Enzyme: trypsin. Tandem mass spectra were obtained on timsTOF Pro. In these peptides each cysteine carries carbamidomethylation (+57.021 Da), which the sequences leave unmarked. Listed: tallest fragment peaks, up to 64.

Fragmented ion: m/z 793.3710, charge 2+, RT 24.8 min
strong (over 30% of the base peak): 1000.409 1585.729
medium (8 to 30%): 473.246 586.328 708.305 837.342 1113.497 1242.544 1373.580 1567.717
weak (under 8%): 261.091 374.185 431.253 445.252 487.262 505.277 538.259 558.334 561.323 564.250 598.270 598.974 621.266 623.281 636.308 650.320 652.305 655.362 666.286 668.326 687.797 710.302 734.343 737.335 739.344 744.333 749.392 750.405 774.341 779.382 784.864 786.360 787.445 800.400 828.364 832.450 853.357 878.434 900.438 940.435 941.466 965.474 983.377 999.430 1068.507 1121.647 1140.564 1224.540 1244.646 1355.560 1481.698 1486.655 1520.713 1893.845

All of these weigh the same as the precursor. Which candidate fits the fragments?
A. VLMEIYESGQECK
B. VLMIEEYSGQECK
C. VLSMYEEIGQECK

A: VLMEIYESGQECK. Count of matched b and y ions: 14 for A, 10 for B and 6 for C.

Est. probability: 0.99
Peaks accounted for:
ion	m/z
ME internal	261.091
a4	445.252
b4	473.246
LMEI internal	487.262
a5	558.334
y4	564.250
b5	586.328
y5	621.266
y6	708.305
b6	749.392
parent-NH3²⁺	784.864
y7	837.342
b7	878.434
b8	965.474
y8-NH3	983.377
y8	1000.409
y9	1113.497
y10-H2O	1224.540
y10	1242.544
y11-H2O	1355.560
y11	1373.580
y12	1486.655
parent	1585.729